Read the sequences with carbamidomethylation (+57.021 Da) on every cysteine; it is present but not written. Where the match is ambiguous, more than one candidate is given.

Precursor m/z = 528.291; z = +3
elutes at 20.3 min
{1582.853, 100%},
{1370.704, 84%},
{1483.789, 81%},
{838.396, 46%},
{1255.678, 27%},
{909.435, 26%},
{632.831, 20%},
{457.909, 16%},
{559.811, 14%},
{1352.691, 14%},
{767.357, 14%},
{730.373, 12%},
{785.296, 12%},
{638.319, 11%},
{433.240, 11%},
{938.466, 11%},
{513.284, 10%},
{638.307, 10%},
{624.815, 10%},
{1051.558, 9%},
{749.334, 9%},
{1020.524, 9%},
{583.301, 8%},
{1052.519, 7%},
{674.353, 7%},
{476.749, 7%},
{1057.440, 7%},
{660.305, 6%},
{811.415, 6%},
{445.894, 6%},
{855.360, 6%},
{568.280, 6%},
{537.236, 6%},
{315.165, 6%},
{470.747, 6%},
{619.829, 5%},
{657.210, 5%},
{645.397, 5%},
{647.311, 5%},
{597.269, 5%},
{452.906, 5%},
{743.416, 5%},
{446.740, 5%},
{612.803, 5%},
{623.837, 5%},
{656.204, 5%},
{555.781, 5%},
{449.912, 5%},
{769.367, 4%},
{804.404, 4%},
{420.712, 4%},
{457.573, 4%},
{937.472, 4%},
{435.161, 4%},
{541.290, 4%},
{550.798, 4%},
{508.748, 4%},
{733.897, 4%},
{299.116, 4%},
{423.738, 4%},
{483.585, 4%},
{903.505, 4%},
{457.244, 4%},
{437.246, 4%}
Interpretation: VLDHSTREIVNTAK 0.99
PTMs: none
Molecular formula: C67H115N21O23
Calculated monoisotopic mass: 1581.8475 Da
Explained intensity: 54%
Bond coverage: 8 of 13
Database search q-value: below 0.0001
Source protein: Small ribosomal subunit protein uS10 (rpsJ, B8H4D3)
Peak assignments: {"p": 1582.853, "y12": 1370.704, "y13": 1483.789, "y11": 1255.678, "b11^2+": 632.831, "y10^2+": 559.811, "y12-H2O": 1352.691, "y4": 433.240, "b8": 938.466, "b9": 1051.558, "b12-H2O^2+": 674.353, "internal-VNT": 315.165, "y11-NH3^2+": 619.829, "y6": 645.397, "b11-H2O^2+": 623.837, "y12^3+": 457.573, "y10-H2O^2+": 550.798, "y13-NH3^2+": 733.897}
Further peaks fit a co-eluting peptide: FAAEYEQAK/2 at m/z 528.75, with y5 638.319, y6 767.357, y7 838.396, y8 909.435

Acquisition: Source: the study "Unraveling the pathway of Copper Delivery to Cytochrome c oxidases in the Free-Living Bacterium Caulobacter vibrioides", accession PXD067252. The sample originates from Caulobacter vibrioides NA1000. The sample: strain: NA1000; material: whole cells. The digestion used trypsin. The peptides were measured on timsTOF Pro.